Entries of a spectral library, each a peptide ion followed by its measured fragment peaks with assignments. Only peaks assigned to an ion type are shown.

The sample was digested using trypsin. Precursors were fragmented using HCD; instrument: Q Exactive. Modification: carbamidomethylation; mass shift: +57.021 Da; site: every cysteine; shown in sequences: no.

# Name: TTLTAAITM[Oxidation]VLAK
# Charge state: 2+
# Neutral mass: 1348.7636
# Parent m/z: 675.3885
mz[129.102]=554 "y1-18"
mz[130.086]=756 "y1-17"
mz[147.113]=533 "y1"
mz[175.107]=528 "a2"
mz[185.092]=999 "b2-18"
mz[203.102]=574 "b2"
mz[298.176]=727 "b3-18"
mz[331.235]=263 "y3"
mz[614.386]=291 "y6-64"
mz[727.472]=261 "y7-64"
mz[798.510]=388 "y8-64"
mz[869.548]=356 "y9-64"
mz[933.545]=525 "y9"
mz[970.593]=368 "y10-64"
mz[1034.592]=477 "y10"
Est. probability: 0.99

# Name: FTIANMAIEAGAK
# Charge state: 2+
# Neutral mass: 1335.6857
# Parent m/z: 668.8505
mz[120.081]=999 "imm. F"
mz[129.102]=345 "y1-18"
mz[130.087]=194 "y1-17"
mz[147.113]=276 "y1"
mz[157.134]=173 "internal-IA-28"
mz[185.129]=174 "internal-IA"
mz[187.145]=360 "internal-TI-28"
mz[197.129]=193 "internal-TI-18"
mz[215.140]=385 "internal-TI"
mz[218.151]=108 "y2"
mz[221.129]=544 "a2"
mz[225.124]=106 "internal-IE-18"
mz[231.113]=539 "b2-18"
mz[243.134]=153 "internal-IE"
mz[246.091]=102 "internal-NM"
mz[249.124]=511 "b2"
mz[275.171]=167 "y3"
mz[299.173]=142 "internal-IAN"
mz[317.128]=215 "internal-ANM"
mz[344.198]=343 "b3-18"
mz[346.210]=451 "y4"
mz[388.165]=107 "internal-ANMA"
mz[457.241]=106 "y5-18"
mz[475.253]=336 "y5"
mz[588.338]=300 "y6"
mz[659.374]=519 "y7"
mz[790.418]=290 "y8"
mz[904.457]=452 "y9"
mz[975.493]=594 "y10"
mz[1088.574]=217 "y11"
Est. probability: 0.99